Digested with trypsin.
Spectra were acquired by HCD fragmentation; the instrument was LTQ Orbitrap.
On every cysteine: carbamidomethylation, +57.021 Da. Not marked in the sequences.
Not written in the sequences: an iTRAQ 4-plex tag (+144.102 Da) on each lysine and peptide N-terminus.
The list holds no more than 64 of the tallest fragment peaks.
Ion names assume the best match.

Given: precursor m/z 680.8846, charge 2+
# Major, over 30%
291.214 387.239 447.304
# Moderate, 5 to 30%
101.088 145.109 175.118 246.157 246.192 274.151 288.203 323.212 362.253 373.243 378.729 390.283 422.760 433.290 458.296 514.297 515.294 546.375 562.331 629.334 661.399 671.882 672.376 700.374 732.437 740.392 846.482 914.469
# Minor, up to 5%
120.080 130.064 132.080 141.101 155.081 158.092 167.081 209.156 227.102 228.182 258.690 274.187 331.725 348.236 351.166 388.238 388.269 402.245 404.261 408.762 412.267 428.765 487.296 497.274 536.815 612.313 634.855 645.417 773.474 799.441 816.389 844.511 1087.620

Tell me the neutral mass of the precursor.
1359.755 Da, where the mass equals 2 times (m/z − 1.00728).

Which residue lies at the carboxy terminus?
K, that is, lysine.

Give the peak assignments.
y3 (447.304), y1 (291.214), b2 (387.239), tag ion (145.109), b3 (515.294), y4 (562.331), prec-NH3^2+ (672.376), b5 (700.374), b1 (274.151), b4 (629.334), y5 (661.399), y6 (732.437), y2 (390.283), a1 (246.157), y7 (846.482), b7 (914.469), prec-H2O^2+ (671.882), a3 (487.296), b6 (799.441), y1-NH3 (274.187), b4-NH3 (612.313), y9 (1087.620)

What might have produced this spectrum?
EIQNAVN(deam)GVK (confidence 0.99)

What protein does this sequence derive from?
Clusterin (CLU, P10909), residues 45 to 54.